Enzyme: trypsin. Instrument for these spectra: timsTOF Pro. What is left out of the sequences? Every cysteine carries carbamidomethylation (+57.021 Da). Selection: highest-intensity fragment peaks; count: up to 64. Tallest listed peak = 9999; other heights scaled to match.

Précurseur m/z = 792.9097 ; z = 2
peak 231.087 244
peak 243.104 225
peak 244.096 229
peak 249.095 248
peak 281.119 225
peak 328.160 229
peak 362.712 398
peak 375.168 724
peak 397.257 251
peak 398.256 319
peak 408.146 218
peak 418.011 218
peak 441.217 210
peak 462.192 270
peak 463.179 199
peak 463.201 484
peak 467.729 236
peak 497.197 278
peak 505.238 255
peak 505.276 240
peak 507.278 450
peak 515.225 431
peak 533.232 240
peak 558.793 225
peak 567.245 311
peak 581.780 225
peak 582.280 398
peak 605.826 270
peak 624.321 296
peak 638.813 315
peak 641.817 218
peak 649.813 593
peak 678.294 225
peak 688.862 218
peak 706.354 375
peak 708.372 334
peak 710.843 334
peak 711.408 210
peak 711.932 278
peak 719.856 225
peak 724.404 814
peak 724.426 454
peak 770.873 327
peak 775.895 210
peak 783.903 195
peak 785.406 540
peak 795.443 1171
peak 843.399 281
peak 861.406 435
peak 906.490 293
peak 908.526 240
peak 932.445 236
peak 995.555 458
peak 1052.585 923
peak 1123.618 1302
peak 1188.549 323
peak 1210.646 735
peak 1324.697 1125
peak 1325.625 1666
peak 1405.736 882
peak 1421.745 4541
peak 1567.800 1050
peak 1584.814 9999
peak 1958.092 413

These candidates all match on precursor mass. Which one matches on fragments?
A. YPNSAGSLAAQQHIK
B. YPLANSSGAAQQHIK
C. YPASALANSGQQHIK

Option A. Looking at matched b and y ions, we get 19 for A, 10 for B and 7 for C.

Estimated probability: 0.99
Fragment assignments:
397.257 → y3
724.404 → y6
795.443 → y7
908.526 → y8
995.555 → y9
1052.585 → y10
1123.618 → y11
1210.646 → y12
605.826 → y12(2+)
1324.697 → y13
1421.745 → y14
375.168 → b3
462.192 → b4
533.232 → b5
861.406 → b9
932.445 → b10
1188.549 → b12
1325.625 → b13
719.856 → b14(2+)
515.225 → b5-H2O
843.399 → b9-H2O
710.843 → b14-H2O(2+)
505.238 → a5
783.903 → precursor-H2O(2+)
1584.814 → precursor
328.160 → int. AQQ